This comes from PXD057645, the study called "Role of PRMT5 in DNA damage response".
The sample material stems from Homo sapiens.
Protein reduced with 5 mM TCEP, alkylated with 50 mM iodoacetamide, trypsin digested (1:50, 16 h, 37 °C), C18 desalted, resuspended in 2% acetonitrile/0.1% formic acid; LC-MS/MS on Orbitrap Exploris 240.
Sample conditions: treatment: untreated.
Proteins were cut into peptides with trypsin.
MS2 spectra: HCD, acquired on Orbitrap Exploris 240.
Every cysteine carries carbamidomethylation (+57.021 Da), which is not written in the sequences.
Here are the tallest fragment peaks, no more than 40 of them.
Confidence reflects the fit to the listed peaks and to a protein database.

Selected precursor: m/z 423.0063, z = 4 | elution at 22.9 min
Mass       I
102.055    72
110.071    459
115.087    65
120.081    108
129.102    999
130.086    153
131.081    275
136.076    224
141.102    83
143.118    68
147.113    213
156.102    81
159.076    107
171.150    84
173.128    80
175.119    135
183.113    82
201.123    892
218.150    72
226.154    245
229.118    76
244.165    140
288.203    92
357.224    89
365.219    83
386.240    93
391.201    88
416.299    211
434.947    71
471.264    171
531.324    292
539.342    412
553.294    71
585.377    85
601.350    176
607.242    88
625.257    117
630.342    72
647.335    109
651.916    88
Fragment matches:
y1 147.11
y2 218.15
y4 386.24
y6 585.38
y11++ 539.34
y13++ 651.92
y13+++ 434.95
b2 229.12
y1-H2O 129.10
y1-NH3 130.09
a2 201.12
int(PGPL) 365.22
Peptide: DISAPKPGPLKKAPAAK - 90%
Chemical formula: C77H133N21O21
Share of listed intensity explained: 45%
Cleavages seen: 7 of 16
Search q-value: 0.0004
Precursor neutral mass: 1687.996 Da
Stretches of unproven order: D1-I2, S3-A4, P5-K6, P7-K11, K12-A13, P14-A15